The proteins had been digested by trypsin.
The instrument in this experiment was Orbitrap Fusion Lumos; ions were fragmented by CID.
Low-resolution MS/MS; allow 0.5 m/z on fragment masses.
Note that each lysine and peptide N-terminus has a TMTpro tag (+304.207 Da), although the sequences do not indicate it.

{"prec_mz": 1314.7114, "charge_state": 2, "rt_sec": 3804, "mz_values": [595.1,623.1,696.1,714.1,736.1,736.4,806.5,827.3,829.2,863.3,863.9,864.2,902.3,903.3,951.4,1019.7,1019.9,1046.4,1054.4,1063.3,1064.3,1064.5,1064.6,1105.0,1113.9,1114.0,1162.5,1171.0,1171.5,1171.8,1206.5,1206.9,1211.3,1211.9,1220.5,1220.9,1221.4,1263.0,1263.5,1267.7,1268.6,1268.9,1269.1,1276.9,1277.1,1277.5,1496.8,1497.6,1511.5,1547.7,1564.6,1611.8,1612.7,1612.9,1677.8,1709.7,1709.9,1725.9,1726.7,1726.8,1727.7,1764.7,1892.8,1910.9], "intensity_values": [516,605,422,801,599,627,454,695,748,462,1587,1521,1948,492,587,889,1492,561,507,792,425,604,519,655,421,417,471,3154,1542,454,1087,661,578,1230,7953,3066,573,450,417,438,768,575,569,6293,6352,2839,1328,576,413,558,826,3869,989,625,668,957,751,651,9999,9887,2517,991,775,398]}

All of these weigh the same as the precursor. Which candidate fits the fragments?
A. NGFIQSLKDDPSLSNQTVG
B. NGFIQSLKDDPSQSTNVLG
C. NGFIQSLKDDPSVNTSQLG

B (NGFIQSLKDDPSQSTNVLG). Count of matched b and y ions: 17 for A, 22 for B and 18 for C.

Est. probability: 99%
What each peak is: y9 = 902.3 | y12 +KDD = 1564.6 | y13 +L = 1677.8 | y14 +S = 1764.7 | b3 +NGF = 623.1 | b4 +I = 736.4 | b5 +Q = 864.2 | b6 +S = 951.4 | b7 +L = 1064.6 | b8 +K = 1496.8 | b9 +D = 1611.8 | b10 +D = 1726.7 | b10^2 = 863.9 | b12 +PS = 1910.9 | b13^2 +Q = 1019.9 | b16^2 +STN = 1171.0 | b17^2 +V = 1220.5 | b18^2 +L = 1277.1 | y12-NH3 = 1547.7 | b7-H2O = 1046.4 | b10-NH3 = 1709.7 | a3 = 595.1 | y9 M+1 = 903.3 | b8 M+1 = 1497.6 | b9 M+1 = 1612.7